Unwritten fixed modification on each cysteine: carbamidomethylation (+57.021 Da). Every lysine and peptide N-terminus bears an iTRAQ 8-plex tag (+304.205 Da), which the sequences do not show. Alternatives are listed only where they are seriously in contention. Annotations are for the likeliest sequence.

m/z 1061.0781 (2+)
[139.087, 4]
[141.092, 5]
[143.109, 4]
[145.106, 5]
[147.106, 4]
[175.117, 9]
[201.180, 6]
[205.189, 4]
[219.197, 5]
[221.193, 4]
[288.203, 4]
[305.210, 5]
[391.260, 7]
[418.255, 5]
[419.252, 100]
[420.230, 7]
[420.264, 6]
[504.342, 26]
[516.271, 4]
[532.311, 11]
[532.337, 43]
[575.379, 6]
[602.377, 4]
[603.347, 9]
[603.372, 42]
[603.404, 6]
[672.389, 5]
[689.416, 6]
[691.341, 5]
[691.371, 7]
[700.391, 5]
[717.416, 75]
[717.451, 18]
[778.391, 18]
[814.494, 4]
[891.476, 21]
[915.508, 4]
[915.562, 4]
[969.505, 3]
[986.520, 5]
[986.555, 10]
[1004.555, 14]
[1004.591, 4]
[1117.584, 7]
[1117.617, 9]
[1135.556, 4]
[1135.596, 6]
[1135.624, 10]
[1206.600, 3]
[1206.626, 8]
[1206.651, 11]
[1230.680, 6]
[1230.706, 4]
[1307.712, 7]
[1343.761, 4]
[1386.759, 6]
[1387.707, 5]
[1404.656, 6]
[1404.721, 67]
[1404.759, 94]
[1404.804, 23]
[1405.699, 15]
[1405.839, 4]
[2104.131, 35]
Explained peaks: 175.117 [y_1 +R], 288.203 [y_2 +L], 691.341 [y_6], 778.391 [y_7 +S], 891.476 [y_8 +L], 1004.555 [y_9 +L], 1135.596 [y_10 +M], 1206.626 [y_11 +A], 1404.721 [y_13 +PT], 419.252 [b_1 +N], 532.337 [b_2 +I], 603.372 [b_3 +A], 717.416 [b_4 +N], 915.508 [b_6 +PT], 986.555 [b_7 +A], 1117.584 [b_8 +M], 1230.680 [b_9 +L], 1343.761 [b_10 +L], 1387.707 [y_13-NH3], 700.391 [b_4-NH3], 391.260 [a_1], 504.342 [a_2], 575.379 [a_3], 305.210 [whole tag]
Potential peptides:
1. NIANPTAMLLSASNMLR	confident
PTMs: only the fixed ones; Theoretical neutral mass: 2120.1389 Da; Share of listed intensity explained: 57%; Bond coverage: 12 of 16; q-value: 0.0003; Species: Felis catus; Observed mass: 2120.142 Da

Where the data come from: Organism: Felis catus. The sample: time: 7 days post-infection. The enzyme used for digestion was trypsin. Spectrometer: TripleTOF 5600.